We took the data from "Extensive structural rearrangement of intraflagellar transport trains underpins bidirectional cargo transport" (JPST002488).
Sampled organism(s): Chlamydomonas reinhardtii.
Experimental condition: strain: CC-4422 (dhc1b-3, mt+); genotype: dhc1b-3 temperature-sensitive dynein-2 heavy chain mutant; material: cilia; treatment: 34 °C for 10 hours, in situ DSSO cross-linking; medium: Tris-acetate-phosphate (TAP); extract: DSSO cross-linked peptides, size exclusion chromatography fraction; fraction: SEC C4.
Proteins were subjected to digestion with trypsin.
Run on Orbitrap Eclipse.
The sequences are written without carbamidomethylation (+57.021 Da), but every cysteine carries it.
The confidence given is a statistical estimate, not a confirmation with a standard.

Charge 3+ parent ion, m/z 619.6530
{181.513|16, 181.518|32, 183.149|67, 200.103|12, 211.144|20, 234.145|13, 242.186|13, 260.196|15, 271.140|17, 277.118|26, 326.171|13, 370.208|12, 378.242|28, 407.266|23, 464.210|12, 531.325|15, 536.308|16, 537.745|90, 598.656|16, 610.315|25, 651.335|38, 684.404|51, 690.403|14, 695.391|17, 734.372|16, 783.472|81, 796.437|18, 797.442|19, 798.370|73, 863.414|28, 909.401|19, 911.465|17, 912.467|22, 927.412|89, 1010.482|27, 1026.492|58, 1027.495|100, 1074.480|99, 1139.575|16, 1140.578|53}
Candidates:
  LKNLSAGVFEM(+15.99)DEFIK (prob. 0.99)
Theoretical neutral mass: 1855.9390 Da
Mass error: -1.0 ppm
Matched intensity: 55%
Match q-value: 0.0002
Protein match: Intraflagellar transport protein 74 (IFT74, Q6RCE1)
Neutral mass: 1855.937 Da
Residues the ladder does not order: L1-K2, N3-G7, I15-K16
Assignments: 1074.480 = y8 | 537.745 = y8^2+ | 927.412 = y7 | 783.472 = b8 | 798.370 = y6 | 684.404 = b7 | 651.335 = y5 | 863.414 = y7-64 | 1010.482 = y8-64 | 277.118 = internal-FE | 407.266 = y3 | 909.401 = y7-18 | 536.308 = y4 | 734.372 = y6-64 | 260.196 = y2 | 326.171 = y5^2+ | 242.186 = b2 | 464.210 = y7^2+